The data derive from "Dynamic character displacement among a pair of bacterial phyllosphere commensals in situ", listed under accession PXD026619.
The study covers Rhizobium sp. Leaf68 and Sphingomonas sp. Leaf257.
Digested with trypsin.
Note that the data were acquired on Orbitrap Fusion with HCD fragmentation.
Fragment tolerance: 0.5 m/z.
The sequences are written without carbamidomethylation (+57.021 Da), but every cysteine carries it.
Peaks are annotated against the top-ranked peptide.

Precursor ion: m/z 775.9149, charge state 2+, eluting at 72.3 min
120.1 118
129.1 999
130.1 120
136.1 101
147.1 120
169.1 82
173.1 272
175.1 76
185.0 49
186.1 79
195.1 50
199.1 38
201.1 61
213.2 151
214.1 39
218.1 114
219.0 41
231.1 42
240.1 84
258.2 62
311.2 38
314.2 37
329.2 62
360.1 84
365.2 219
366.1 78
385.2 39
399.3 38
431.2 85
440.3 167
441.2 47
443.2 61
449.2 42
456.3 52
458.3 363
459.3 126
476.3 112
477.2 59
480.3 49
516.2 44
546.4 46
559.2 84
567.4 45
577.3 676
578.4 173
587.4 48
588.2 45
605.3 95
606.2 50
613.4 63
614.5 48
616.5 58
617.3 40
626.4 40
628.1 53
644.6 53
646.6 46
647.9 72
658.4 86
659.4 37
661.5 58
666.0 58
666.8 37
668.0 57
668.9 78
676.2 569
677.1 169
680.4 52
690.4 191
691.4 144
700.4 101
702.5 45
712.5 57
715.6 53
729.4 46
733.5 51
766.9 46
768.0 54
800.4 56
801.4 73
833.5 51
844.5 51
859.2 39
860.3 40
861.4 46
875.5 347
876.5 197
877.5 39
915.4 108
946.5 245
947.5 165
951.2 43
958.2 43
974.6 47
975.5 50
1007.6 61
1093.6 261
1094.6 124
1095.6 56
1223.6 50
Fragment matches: 129.1 y(1)-H2O, 577.3 y(5), 676.2 y(12)(2+), 458.3 b(4), 875.5 y(8), 173.1 a(2), 1093.6 y(10), 946.5 y(9), 365.2 y(3), 876.5 y(8) M+1, 690.4 y(6), 578.4 y(5) M+1, 440.3 b(4)-H2O, 947.5 y(9) M+1, 459.3 b(4) M+1, 1094.6 y(10) M+1, 147.1 y(1), 120.1 imm(F), 218.1 y(2), 605.3 b(5), 658.4 b(6)-H2O, 559.2 y(5)-H2O, 366.1 y(3) M+1, 801.4 y(7)-NH3, 329.2 b(3), 800.4 y(7)-H2O, 844.5 b(8)-NH3, 833.5 a(8), 733.5 b(7), 606.2 b(5) M+1, 480.3 y(4), 587.4 b(5)-H2O, 974.6 b(9), 861.4 b(8), 311.2 b(3)-H2O
Top candidate: SLKEFAGQLPDFAK
Match probability: 0.99
PTMs: none
Formula: C72H111N17O21
Calculated monoisotopic mass: 1549.8140 Da
Matched intensity: 62%
Cleavages seen: 12 of 13
Protein match: Alkyl hydroperoxide reductase AhpD (ahpD, A0ABU5LKQ0)
Precursor neutral mass: 1549.815 Da
Order not fixed by the main ion series: S1-L2